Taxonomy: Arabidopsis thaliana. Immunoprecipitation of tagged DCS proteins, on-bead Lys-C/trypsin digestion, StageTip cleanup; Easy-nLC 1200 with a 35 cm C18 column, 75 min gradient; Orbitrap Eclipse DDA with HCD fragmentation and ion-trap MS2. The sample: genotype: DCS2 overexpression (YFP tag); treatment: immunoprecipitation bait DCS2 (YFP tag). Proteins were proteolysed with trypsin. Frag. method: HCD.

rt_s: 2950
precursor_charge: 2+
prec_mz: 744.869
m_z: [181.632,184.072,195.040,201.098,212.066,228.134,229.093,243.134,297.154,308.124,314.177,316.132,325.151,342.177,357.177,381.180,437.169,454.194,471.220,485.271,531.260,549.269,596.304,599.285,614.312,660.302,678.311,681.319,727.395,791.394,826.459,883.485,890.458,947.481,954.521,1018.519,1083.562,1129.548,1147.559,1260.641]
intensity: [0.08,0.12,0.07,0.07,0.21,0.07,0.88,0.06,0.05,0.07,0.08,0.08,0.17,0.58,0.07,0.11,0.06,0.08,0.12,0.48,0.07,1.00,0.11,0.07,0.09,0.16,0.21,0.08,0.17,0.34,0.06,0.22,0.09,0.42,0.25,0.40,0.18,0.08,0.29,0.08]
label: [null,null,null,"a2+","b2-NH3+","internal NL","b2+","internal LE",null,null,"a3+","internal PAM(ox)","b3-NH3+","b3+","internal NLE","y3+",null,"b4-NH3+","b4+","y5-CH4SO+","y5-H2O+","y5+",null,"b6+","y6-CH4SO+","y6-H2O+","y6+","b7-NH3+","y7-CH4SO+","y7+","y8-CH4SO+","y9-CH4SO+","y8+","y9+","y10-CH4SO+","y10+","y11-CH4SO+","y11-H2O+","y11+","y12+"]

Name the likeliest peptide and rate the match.
NNLEAGVIEPAM(ox)SK
Assignment confidence: firm, 99%

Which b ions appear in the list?
b2, b3, b4 and b6.

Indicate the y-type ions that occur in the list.
y3, y5, y6, y7, y8, y9, y10, y11 and y12.